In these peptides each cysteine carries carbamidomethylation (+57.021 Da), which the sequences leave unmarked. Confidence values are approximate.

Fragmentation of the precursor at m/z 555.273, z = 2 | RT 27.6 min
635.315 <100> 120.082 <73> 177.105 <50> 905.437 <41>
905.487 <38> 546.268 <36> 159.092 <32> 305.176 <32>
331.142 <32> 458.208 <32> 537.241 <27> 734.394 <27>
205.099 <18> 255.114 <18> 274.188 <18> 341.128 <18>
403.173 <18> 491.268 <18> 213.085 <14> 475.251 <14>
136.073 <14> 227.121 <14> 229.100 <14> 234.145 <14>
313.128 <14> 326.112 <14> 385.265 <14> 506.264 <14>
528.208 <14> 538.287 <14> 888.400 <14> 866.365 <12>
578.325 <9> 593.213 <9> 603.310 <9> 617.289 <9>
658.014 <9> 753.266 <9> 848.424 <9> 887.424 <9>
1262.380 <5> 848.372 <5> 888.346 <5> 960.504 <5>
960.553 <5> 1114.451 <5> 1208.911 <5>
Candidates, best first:
#1 GFGNVGSWASK | 99%
PTMs: none | Formula: C50H72N14O15 | Monoisotopic mass: 1108.5302 Da | Bonds covered: 7 of 10 | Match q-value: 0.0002 | Residues whose order the peaks leave open: G1-F2, G6-S7, S10-K11
Interpreted peaks: [(234.145, "y2"), (305.176, "y3"), (491.268, "y4"), (635.315, "y6"), (734.394, "y7"), (848.424, "y8"), (905.437, "y9"), (205.099, "b2"), (887.424, "y9-H2O"), (458.208, "b5-NH3"), (177.105, "a2"), (546.268, "p-H2O^2+"), (313.128, "internal-GSW-H2O"), (331.142, "internal-GSW"), (120.082, "imm. F"), (159.092, "imm. W")]

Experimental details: Sample details: organism: Physcomitrella patens. The proteins had been digested by trypsin. The instrument was TripleTOF 5600.